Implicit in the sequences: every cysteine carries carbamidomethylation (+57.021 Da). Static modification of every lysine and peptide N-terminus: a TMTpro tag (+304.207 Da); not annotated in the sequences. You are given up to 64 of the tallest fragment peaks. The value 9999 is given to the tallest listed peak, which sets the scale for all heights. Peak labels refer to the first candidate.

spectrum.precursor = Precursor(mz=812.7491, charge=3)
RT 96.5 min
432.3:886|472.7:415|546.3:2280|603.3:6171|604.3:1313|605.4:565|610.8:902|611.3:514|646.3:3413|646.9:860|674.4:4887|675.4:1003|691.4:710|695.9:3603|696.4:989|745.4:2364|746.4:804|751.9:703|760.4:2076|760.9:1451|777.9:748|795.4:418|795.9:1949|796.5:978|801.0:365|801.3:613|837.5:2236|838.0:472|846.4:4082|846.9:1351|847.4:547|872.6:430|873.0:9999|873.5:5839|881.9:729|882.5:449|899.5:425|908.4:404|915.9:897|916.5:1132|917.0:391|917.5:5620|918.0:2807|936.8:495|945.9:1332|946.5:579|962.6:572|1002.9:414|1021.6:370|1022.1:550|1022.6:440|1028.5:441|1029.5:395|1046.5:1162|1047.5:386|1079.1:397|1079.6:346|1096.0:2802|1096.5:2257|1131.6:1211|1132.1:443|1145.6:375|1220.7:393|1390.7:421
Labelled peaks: 432.3 = y3, 546.3 = y4, 603.3 = y5, 604.3 = y5 M+1, 610.8 = b9++, 646.3 = b10++, 674.4 = y6, 675.4 = y6 M+1, 691.4 = b4, 695.9 = b11++, 745.4 = y7, 746.4 = y7 M+1, 760.4 = b12++, 795.9 = b13++, 837.5 = b14-H2O++, 846.4 = y8, 873.0 = b15-H2O++, 873.5 = y17++, 881.9 = b15++, 899.5 = y9-H2O, 908.4 = b16-H2O++, 917.5 = y9, 945.9 = b17++, 962.6 = b7, 1002.9 = b18++, 1028.5 = y10-H2O, 1046.5 = y10, 1047.5 = y10 M+1, 1096.0 = b19++, 1131.6 = b20++, 1145.6 = y11, 1220.7 = b9, 1390.7 = b11
Best match: TADVGTLEEAVEATAAGNWAR - 99%
Modifications: only the fixed ones
Mass error: +0.1 ppm
Intensity explained: 75%
Cleavages seen: 14 of 20
Order not shown by the fragments: T1-V4, G5-L7

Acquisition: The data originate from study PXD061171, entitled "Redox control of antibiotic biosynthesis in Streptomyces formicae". The sample material stems from Streptomyces formicae. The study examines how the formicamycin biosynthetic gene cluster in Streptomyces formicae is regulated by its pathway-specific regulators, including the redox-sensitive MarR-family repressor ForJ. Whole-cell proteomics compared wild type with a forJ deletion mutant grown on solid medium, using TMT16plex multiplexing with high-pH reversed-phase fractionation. Digestion was done with trypsin. Precursors were fragmented using CID; instrument: Orbitrap Eclipse. The fragment scans are low resolution (about ±0.5 m/z).